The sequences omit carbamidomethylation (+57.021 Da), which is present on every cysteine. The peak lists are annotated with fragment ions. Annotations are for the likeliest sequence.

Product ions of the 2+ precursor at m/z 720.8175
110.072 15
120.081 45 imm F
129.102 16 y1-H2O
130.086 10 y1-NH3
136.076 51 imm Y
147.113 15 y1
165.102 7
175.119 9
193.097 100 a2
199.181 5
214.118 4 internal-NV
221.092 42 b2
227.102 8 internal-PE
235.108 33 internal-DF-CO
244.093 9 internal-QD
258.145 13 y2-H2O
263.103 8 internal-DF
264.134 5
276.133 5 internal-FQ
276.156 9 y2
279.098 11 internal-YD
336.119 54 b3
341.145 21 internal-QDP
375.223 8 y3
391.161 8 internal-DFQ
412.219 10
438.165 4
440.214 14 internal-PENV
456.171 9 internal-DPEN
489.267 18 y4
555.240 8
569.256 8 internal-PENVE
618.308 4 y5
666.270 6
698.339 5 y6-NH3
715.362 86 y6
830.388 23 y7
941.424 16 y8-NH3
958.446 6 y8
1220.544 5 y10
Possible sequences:
- GYDFQDPENVEK, near certain, 99%
Mods: none
Theoretical neutral mass: 1439.6205 Da
Precursor mass error: -0.0 ppm
Explained intensity: 91%
Precursor neutral mass: 1439.620 Da
Residues the ladder does not order: G1-Y2

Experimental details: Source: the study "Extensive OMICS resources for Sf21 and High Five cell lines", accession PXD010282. The study's record names Spodoptera frugiperda and Trichoplusia ni. Sample conditions: strain: Sf21; material: cells; extract: tryptic peptides, high pH reversed-phase prefractionated; method: MaxQuant Andromeda peak list, HCD FTMS. For digestion, trypsin was used. Processing: isotope clusters collapsed and converted to charge 1; other peaks left as measured.